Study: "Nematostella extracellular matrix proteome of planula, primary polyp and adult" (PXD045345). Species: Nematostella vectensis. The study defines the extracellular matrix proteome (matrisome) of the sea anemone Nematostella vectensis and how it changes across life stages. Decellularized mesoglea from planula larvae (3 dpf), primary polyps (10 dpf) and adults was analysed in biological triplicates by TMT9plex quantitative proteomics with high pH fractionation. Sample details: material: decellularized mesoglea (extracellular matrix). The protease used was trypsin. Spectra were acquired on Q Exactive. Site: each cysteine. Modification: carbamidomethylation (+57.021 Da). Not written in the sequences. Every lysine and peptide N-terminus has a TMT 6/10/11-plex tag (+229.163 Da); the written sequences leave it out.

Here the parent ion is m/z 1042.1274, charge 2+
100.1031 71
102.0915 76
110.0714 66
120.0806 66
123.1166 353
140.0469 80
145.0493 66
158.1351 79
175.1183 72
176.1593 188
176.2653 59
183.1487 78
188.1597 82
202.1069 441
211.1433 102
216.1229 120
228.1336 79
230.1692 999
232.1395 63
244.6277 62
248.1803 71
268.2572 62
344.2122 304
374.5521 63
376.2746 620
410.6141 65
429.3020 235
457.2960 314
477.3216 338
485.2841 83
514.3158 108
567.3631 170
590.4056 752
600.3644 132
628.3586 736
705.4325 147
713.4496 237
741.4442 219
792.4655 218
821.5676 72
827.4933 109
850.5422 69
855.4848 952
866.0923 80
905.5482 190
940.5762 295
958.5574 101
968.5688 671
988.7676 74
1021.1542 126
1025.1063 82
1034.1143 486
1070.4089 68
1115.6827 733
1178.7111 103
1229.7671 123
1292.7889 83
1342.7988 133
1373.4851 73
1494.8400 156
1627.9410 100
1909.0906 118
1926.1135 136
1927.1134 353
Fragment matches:
y1	376.27
y2	477.32
y3	590.41
y4	705.43
y5	792.47
y6	905.55
y8	1115.68
y10	1342.80
b2	344.21
b3	457.30
b4	514.32
b5	628.36
b6	741.44
b7	855.48
b8	968.57
b10	1178.71
a3	429.30
a5	600.36
a6	713.45
a7	827.49
a8	940.58
internal IP-CO	183.15
internal IP	211.14
internal NI	228.13
whole tag	230.17
Proposed peptide: GGIGNINIPILSDLTK, firm
Modifications: only the fixed ones
Molecular formula: C88[13C]8H165N21[15N]2O27
Monoisotopic mass: 2082.2454 Da
Cleavages seen: 13 of 15
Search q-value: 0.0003
From protein: thioredoxin-dependent peroxiredoxin (NEMVEDRAFT_v1g198315, A7RK73)
Location: 93-108
Taxon: Nematostella vectensis
Observed mass: 2082.240 Da
Residues whose order the peaks leave open: G1-G2, P9-I10